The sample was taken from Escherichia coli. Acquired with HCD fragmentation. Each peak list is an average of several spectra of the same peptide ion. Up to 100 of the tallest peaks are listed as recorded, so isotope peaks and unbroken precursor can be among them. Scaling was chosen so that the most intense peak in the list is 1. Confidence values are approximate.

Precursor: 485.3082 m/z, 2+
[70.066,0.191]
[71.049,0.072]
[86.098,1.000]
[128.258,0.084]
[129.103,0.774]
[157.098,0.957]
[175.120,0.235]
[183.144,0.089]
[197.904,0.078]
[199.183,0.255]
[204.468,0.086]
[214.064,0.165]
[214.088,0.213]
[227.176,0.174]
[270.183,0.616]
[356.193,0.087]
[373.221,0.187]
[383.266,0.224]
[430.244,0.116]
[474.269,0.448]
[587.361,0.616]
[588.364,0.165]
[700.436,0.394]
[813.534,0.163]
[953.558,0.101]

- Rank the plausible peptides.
  (carb)-ILILTPTR
Match confidence: 0.99
Other contenders: n/a

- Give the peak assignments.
  y(1) +R: 175.120
y(3) +PT: 373.221
y(4) +T: 474.269
y(5) +L: 587.361
y(6) +I: 700.436
y(7) +L: 813.534
b(1) +(carb)-I: 157.098
b(2) +L: 270.183
b(3) +I: 383.266
y(3)-NH3: 356.193
a(1): 129.103
int. LI-CO: 199.183
int. LI: 227.176
imm P: 70.066
imm L/I: 86.098
y(5) iso1: 588.364

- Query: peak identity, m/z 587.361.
  m/z 587.361 represents y(5), namely the last 5 residues (LTPTR), charge 1+.

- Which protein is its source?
  ATP-dependent RNA helicase SrmB (srmB, P21507), residues 79 to 86.

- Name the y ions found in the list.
  y1, y3, y4, y5, y6 and y7.